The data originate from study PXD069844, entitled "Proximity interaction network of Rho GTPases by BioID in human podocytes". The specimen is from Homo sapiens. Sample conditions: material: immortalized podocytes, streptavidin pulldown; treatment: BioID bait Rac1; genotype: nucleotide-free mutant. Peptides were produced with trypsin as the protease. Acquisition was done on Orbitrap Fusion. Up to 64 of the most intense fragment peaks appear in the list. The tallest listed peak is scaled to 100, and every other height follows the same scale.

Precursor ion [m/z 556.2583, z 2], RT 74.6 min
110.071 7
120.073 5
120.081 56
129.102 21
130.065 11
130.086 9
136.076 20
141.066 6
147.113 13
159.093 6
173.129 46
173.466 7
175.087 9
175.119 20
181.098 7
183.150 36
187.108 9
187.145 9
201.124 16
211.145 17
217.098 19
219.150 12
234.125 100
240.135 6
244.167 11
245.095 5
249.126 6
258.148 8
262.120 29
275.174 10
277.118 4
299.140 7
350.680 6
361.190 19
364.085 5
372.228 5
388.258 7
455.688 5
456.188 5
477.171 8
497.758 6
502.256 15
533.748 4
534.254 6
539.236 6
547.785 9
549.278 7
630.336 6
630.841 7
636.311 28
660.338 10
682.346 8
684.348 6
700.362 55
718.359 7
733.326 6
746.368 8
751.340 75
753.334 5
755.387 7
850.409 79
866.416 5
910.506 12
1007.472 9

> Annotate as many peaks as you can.
a2 (234.125); y7 (850.409); y6 (751.340); imm. F (120.081); b2 (262.120); y5 (636.311); y1-H2O (129.102); b3 (361.190); y1 (147.113); y2 (275.174); y1-NH3 (130.086); y2-NH3 (258.148); DSC[Carboxymethyl]L internal (477.171); y4 (549.278); y3 (388.258); y6-H2O (733.326); DSC[Carboxymethyl] internal (364.085); b2-NH3 (245.095)

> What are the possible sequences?
NFVDSC[Carboxymethyl]LQK - 0.99

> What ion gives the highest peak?
Ion a2 is the peak at m/z 234.125: the first 2 residues (NF), charge 1+, minus CO.

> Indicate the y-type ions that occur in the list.
y1, y2, y3, y4, y5, y6 and y7.

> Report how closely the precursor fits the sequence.
m/z (calc) = 556.2581; error = +0.4 ppm.

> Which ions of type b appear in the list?
b2 and b3.